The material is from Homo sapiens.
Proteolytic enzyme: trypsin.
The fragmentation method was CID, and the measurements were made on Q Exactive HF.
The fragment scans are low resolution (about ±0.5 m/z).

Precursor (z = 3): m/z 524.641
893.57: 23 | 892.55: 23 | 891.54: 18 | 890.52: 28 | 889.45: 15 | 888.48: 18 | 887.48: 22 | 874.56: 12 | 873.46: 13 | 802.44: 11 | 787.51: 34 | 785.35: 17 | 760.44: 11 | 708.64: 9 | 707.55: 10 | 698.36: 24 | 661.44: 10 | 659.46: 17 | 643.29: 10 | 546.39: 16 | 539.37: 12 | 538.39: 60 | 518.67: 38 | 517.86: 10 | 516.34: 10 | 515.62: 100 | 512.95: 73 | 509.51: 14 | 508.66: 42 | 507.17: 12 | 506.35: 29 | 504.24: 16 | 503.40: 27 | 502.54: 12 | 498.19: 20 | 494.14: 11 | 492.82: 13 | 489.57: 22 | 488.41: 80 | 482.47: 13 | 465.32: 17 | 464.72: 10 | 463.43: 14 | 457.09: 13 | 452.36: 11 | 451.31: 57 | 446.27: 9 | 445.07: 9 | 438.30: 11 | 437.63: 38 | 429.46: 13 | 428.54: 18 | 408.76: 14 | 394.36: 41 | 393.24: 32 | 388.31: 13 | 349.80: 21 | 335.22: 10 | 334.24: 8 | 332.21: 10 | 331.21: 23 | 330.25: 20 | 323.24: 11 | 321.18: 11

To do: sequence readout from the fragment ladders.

A neutral mass of 1570.901 Da follows from the precursor at m/z 524.641 with charge 3+.

Starting from water plus a proton (19.018), the y series reads from the C-terminus:
y1 451.31: +432.29 = K(+304.21)
y2 538.39: +87.08 = S
y3 698.36: +159.97 = C(+57.02)
y4 785.35: +86.99 = S
What is left from the last y ion to MH+: 786.56 = an unresolved gap

b ladder (N-terminus first), start = proton (1.007):
b2 546.39: +545.38 = a gap that fits L/I + Q, after taking off the terminal +304.21 (order open)
b3 659.46: +113.07 = L/I
b4 787.51: +128.05 = Q

So far the sequence reads [gap 545.38]LQSC[Carbamidomethyl]SK[TMTpro], with masses in place of the unread parts. L stands for leucine or isoleucine, which have the same mass.

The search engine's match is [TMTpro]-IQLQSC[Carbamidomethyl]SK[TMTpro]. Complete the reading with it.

545.38 Da is [TMTpro]-IQ, whose residues add up to 545.350.
Whole peptide: calculated 1570.900 Da, measured 1570.901.

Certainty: 99%
Assignments:
y1: 451.31
y2: 538.39
y3: 698.36
y4: 785.35
y4^2+: 393.24
b2: 546.39
b3: 659.46
b4: 787.51
b4^2+: 394.36
b5^2+: 437.63
b6^2+: 517.86
p-H2O^3+: 518.67
y1 isotope: 452.36
y2 isotope: 539.37